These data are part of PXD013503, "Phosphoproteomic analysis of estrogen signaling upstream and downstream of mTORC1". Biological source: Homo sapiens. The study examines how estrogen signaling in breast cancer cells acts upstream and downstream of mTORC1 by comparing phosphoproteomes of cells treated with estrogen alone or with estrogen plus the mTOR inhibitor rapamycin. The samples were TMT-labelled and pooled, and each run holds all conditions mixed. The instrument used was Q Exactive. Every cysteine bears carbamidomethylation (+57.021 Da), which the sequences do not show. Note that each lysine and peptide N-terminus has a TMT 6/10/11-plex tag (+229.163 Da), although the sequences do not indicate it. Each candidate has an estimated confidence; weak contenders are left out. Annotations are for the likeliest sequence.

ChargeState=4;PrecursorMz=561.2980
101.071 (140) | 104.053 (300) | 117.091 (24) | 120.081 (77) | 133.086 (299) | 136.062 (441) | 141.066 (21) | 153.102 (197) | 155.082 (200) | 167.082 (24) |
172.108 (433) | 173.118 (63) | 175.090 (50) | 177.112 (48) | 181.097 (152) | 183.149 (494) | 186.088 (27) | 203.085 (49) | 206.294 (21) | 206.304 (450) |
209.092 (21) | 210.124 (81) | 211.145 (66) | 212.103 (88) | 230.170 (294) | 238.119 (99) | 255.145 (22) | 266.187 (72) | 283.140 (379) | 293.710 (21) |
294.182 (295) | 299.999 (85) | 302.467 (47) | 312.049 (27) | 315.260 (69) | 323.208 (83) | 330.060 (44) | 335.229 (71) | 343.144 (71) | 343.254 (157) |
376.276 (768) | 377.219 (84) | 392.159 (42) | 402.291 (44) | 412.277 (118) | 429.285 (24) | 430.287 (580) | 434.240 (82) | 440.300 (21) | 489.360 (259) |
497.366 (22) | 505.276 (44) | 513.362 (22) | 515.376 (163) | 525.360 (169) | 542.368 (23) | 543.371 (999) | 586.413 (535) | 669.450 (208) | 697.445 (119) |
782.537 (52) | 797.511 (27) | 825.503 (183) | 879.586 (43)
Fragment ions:
m/z 376.276: y1
m/z 489.360: y2
m/z 586.413: y3
m/z 293.710: y3++
m/z 343.254: b1
m/z 430.287: b2
m/z 543.371: b3
m/z 697.445: b5
m/z 825.503: b6
m/z 669.450: y4-H3PO4
m/z 335.229: y4-H3PO4++
m/z 782.537: y5-H3PO4
m/z 879.586: y6-H3PO4
m/z 440.300: y6-H3PO4++
m/z 412.277: b2-H2O
m/z 525.360: b3-H2O
m/z 315.260: a1
m/z 402.291: a2
m/z 515.376: a3
m/z 797.511: a6
m/z 155.082: int. PG
m/z 175.090: int. MA-CO
m/z 183.149: int. LP-CO
m/z 186.088: int. GQ
m/z 203.085: int. MA
m/z 211.145: int. LP
m/z 283.140: int. PGQ
m/z 392.159: int. T[Phospho]PI
m/z 101.071: imm(Q)
m/z 104.053: imm(M)
m/z 230.170: whole tag
Peptide: ISLPGQMAGT[Phospho]PIT[Phospho]PLK
Confidence in the match: 0.99
Could also be: none in contention
PTMs: phosphorylation on T10 and phosphorylation on T13 | Elemental formula: C89[13C]8H168N20[15N]2O31P2S | Calculated mass: 2241.1651 Da | From protein: Golgi reassembly-stacking protein 2 (GORASP2, Q9H8Y8) | Species: Homo sapiens | Neutral mass: 2241.163 Da | Order taken from the database: P4-G5, M7-T13